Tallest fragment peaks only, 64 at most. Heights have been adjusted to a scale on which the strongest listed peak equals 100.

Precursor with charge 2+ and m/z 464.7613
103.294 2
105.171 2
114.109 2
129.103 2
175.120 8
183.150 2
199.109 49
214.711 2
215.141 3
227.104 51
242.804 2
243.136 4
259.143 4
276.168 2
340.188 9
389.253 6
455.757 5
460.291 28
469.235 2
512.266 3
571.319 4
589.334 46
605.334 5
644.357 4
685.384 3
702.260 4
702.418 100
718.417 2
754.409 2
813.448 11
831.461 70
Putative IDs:
1. PELEALTR (0.99)
Formula: C40H69N11O14 | Monoisotopic mass: 927.5025 Da | Share of listed intensity explained: 93% | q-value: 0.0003 | Termini: one end was not made by the enzyme
Explained peaks: y1 (175.12), y2 (276.17), y3 (389.25), y4 (460.29), y5 (589.33), y6 (702.42), y7 (831.46), b2 (227.10), b3 (340.19), b4 (469.24), b7 (754.41), y2-NH3 (259.14), y5-H2O (571.32), y7-H2O (813.45), a2 (199.11), precursor-H2O^2+ (455.76), internal-LT (215.14), internal-EL (243.14)

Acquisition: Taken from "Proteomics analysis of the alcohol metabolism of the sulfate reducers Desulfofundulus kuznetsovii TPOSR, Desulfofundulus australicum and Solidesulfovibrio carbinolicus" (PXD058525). Conditions of this sample: material: cells; genotype: wild type; treatment: electron donor: methanol; dose: 20 mM; medium: sulfate basal medium with cobalt and vitamin B12; time: mid-exponential phase. Digestion was done with trypsin. Fragment spectra were generated by HCD and measured on Orbitrap Exploris 480.